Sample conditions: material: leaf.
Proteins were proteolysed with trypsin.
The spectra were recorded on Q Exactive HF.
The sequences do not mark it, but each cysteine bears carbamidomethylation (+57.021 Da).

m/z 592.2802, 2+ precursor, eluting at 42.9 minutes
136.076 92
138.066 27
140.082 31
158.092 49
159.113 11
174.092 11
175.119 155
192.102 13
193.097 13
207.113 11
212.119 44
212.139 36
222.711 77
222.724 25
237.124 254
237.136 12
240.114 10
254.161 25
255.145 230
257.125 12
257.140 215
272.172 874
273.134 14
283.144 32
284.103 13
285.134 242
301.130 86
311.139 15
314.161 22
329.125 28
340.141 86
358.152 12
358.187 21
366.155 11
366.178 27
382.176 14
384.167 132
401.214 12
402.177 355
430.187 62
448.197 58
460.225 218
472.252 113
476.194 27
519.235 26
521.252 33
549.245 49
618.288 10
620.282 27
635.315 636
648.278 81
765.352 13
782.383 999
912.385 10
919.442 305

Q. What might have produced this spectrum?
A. TYHFYAEPR (99%)

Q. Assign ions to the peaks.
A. immonium Y (136.076), y1-NH3 (158.092), y1 (175.119), a2 (237.124), y2-H2O (254.161), y2-NH3 (255.145), int HF-CO (257.140), y2 (272.172), int YH-CO (273.134), int FY-CO (283.144), int HF (285.134), int YH (301.130), int FY (311.139), int FYA (382.176), b3-H2O (384.167), y3 (401.214), b3 (402.177), int YHF (448.197), y7^2+ (460.225), y4 (472.252), int HFYA (519.235), a4 (521.252), b4 (549.245), y5-NH3 (618.288), y5 (635.315), y6-NH3 (765.352), y6 (782.383), b7 (912.385), y7 (919.442)